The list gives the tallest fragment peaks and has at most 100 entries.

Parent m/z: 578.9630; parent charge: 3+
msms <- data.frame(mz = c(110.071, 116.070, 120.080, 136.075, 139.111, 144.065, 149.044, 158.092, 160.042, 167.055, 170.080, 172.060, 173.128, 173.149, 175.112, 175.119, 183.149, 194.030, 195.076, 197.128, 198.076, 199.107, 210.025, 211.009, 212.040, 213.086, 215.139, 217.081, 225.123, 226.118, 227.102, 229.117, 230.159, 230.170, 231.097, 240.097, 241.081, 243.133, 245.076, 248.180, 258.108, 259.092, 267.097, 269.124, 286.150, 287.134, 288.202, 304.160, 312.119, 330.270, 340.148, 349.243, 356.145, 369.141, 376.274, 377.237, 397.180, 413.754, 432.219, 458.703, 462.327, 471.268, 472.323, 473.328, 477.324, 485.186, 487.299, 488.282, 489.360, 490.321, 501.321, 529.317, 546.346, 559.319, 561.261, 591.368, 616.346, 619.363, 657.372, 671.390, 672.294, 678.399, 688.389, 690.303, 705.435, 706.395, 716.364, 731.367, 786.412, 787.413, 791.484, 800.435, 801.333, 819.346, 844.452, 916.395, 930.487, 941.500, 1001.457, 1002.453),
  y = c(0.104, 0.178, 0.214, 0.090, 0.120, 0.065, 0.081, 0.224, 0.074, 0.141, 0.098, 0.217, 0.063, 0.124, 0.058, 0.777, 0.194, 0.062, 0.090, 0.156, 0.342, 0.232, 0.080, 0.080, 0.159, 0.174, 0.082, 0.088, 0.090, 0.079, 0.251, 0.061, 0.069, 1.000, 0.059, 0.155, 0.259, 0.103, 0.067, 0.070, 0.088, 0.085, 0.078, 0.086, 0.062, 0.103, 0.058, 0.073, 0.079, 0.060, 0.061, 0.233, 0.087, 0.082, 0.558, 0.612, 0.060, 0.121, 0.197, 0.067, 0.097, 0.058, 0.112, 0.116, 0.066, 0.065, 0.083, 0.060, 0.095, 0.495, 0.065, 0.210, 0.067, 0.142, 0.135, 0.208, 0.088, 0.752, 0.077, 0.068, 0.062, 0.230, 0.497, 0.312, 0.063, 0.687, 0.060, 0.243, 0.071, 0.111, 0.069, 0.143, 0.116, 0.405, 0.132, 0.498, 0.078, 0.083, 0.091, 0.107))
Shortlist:
1) [TMT6plex]-FLESLPEEEQQ[Deamidated]R [95%]
Modified residues: a TMT 6/10/11-plex tag on the N-terminus and deamidation on Q11 | Monoisotopic mass: 1733.8675 Da | Error: -0.2 ppm | Intensity explained: 58% | Backbone bonds with an ion: 11 of 11 | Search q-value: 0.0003 | Organism: Homo sapiens | Precursor neutral mass: 1733.867 Da | Order not shown by the fragments: none
Explained peaks:
F immonium: 120.080
y1-17: 158.092
y1: 175.119
internal PE-28: 199.107
internal LE-28: 215.139
internal ES: 217.081
internal LE-18: 225.123
internal PE: 227.102
cleaved tag: 230.170
internal EE-28: 231.097
internal EQ-18: 240.097
internal EE-18: 241.081
internal LE: 243.133
internal EQ: 258.108
internal EE: 259.092
y2-18: 286.150
y2-17: 287.134
y2: 304.160
a1: 349.243
internal PEE: 356.145
b1: 377.237
y3: 432.219
y7^2+: 458.703
a2: 462.327
internal PEEE: 485.186
b2: 490.321
y4: 561.261
a3: 591.368
b3: 619.363
y5-18: 672.294
a4: 678.399
b4-18: 688.389
y5: 690.303
b4: 706.395
y6-18: 801.333
y6: 819.346
y7: 916.395

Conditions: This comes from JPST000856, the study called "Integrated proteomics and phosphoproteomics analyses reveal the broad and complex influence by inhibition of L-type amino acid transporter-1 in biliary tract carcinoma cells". The biological source of the sample is Homo sapiens. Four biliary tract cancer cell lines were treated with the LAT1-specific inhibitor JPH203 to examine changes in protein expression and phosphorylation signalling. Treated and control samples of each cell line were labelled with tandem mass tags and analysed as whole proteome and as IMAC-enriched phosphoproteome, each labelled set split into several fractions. Sample conditions: strain: HuCCT1; material: biliary tract cancer cells; extract: whole proteome. The digesting enzyme was trypsin. Instrument for these spectra: Q Exactive.